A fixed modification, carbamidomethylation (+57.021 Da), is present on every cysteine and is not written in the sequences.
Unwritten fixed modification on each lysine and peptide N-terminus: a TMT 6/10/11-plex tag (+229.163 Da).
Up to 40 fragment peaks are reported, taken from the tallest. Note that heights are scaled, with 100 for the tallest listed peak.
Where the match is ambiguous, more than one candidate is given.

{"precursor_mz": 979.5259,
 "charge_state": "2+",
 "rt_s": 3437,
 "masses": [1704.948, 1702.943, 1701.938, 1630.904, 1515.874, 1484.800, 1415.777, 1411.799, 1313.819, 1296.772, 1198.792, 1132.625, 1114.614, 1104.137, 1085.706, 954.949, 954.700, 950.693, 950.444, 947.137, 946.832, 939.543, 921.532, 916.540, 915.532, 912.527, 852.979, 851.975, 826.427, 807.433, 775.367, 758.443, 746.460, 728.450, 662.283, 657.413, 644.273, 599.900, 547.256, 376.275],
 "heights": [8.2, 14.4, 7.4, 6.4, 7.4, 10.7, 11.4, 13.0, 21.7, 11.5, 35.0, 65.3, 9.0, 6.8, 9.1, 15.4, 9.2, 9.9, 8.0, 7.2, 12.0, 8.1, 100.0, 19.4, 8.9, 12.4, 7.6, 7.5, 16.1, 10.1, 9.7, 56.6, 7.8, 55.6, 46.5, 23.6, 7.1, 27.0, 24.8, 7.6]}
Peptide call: DSDDIKPSVS(ph)K - 95%
Chemical formula: C73[13C]12H144N16[15N]3O30P; Monoisotopic mass: 1957.0378 Da; Precursor error: -0.3 ppm; Intensity explained: 63%; Backbone bonds with an ion: 7 of 10; Protein's organism: Plasmodium falciparum; Measured neutral mass: 1957.037 Da; Residues whose order the peaks leave open: S2-D3, P7-V9
Fragment assignments:
- 376.275: y1
- 547.256: b3
- 599.900: y7-H3PO4^2
- 644.273: b4-H2O
- 657.413: y8-H3PO4^2
- 662.283: b4
- 728.450: y5-H3PO4
- 758.443: y10-H3PO4^2
- 775.367: b5
- 807.433: y10^2
- 826.427: y5
- 1085.706: y6-H3PO4
- 1114.614: b6-H2O
- 1132.625: b6
- 1198.792: y7-H3PO4
- 1296.772: y7
- 1313.819: y8-H3PO4
- 1411.799: y8
- 1415.777: b9
- 1484.800: b10-H3PO4
- 1515.874: y10-H3PO4

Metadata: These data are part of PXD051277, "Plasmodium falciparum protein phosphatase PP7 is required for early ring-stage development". Sample organism: Plasmodium falciparum 3D7. The sample: strain: 3D7 DiCre PP7-HA:loxP; material: schizonts (saponin-lysed parasite pellet); medium: RPMI 1640 with Albumax II in human erythrocytes; extract: SMOAC phosphopeptide enrichment, basic reversed-phase fractionation; tmt channels: vehicle (DMSO) vs rapamycin-induced PP7 disruption, 5 each; fraction: fraction 4. Digested with trypsin. The fragmentation method was CID, and the measurements were made on Orbitrap Eclipse.